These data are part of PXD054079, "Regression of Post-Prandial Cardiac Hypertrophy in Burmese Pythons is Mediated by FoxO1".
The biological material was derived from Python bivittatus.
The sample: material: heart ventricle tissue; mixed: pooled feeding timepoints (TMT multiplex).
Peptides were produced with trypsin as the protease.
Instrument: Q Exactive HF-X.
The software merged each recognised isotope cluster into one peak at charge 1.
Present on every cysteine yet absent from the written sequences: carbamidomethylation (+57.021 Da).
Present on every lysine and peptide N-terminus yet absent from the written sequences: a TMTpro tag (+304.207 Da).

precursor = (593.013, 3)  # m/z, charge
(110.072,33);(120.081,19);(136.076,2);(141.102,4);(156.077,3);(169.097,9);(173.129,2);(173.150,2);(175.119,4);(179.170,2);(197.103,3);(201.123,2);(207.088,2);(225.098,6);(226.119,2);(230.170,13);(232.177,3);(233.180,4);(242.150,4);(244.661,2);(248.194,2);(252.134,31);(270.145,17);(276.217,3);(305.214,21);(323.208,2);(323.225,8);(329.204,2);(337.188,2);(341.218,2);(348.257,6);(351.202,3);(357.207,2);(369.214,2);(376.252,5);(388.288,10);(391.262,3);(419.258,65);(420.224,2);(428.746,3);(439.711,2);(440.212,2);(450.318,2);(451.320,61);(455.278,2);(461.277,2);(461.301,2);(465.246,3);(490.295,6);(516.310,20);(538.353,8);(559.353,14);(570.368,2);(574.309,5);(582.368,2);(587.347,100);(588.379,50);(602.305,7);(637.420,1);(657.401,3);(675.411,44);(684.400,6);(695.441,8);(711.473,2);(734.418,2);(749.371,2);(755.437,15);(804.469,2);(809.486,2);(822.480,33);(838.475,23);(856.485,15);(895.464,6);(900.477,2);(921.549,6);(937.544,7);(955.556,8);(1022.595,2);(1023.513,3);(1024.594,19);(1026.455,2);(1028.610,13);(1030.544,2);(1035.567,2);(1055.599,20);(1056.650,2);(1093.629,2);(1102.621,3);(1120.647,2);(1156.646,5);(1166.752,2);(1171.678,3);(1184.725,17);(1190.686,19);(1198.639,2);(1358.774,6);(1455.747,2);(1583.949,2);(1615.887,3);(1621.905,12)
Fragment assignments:
| m/z | ion |
|---|---|
| 451.320 | y1 |
| 588.379 | y2 |
| 675.411 | y3 |
| 822.480 | y4 |
| 921.549 | y5 |
| 461.277 | y5^2 |
| 1022.595 | y6 |
| 1093.629 | y7 |
| 1190.686 | y8 |
| 1358.774 | y10 |
| 419.258 | b1 |
| 516.310 | b2 |
| 587.347 | b3 |
| 684.400 | b4 |
| 755.437 | b5 |
| 856.485 | b6 |
| 955.556 | b7 |
| 1102.621 | b8 |
| 570.368 | y2-18 |
| 657.401 | y3-18 |
| 329.204 | y3-18^2 |
| 804.469 | y4-18 |
| 838.475 | b6-18 |
| 937.544 | b7-18 |
| 391.262 | a1 |
| 559.353 | a3 |
| 141.102 | int PA-28 |
| 169.097 | int PA |
| 173.129 | int TV-28 |
| 197.103 | int SH-28 |
| 201.123 | int TV |
| 207.088 | int SH-18 |
| 225.098 | int SH |
| 252.134 | int PAT-18 |
| 270.145 | int PAT |
| 337.188 | int PAPA |
| 369.214 | int PATV |
| 110.072 | Imm-H |
| 120.081 | Imm-F |
| 305.214 | tag ion |
Match: NPAPATVFSHK
Confidence: 0.99
Other candidates: none found
Molecular formula: C69[13C]14H131N17[15N]4O21
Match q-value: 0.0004
Source protein: GPI-anchor transamidase (PIGK, A0A9F2W8V6)
Protein positions: 98-108
Taxon: Python bivittatus
Neutral mass: 1776.017 Da